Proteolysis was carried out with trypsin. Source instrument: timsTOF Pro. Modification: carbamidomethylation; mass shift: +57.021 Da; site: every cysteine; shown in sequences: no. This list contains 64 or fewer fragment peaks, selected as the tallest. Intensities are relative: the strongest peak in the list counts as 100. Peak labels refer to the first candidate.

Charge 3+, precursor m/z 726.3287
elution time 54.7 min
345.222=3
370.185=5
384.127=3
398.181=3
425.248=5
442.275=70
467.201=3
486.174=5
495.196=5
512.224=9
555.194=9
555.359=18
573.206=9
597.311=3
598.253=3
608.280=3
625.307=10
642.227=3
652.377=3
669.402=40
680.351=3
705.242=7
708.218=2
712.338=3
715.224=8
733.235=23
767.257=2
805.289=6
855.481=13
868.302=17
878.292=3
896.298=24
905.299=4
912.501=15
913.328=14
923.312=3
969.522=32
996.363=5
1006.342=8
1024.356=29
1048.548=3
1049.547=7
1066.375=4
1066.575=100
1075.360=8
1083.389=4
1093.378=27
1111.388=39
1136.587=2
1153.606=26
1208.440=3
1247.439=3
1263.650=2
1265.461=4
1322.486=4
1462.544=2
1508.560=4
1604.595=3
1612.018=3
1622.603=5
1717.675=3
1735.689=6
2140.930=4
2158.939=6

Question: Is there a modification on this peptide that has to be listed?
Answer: No, nothing to report.

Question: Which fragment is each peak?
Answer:
y3 +IGR: 345.22
y4 +P: 442.28
y5 +I: 555.36
y6 +N: 669.40
y7 +W: 855.48
y8 +G: 912.50
y9 +G: 969.52
y10 +P: 1066.58
y11 +S: 1153.61
b4: 486.17
b5 +S: 573.21
b6 +C: 733.24
b7 +Y: 896.30
b8 +Q: 1024.36
b9 +S: 1111.39
b10 +P: 1208.44
b11 +G: 1265.46
b12 +G: 1322.49
b13 +W: 1508.56
b14 +N: 1622.60
b15 +I: 1735.69
y4-17: 425.25
y6-17: 652.38
y10-17: 1049.55
y11-17: 1136.59
y12-18: 1263.65
b5-18: 555.19
b6-18: 715.22
b7-18: 878.29
b8-18: 1006.34
b9-18: 1093.38
b14-18: 1604.60
b15-18: 1717.68
a6: 705.24
a7: 868.30
a8: 996.36
a9: 1083.39
int PGGW: 398.18
int PGGWN: 512.22
int PGGWNI: 625.31

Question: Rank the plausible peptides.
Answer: TSCHSCYQSPGGWNIPIGR
ID confidence: secure

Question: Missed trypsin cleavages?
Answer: No missed cleavages.

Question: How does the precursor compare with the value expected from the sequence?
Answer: Calc. m/z 726.3266, error +3.0 ppm.

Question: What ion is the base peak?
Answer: m/z: 1066.575 | Ion: y10 | Description: the last 10 residues (PGGWNIPIGR), charge 1+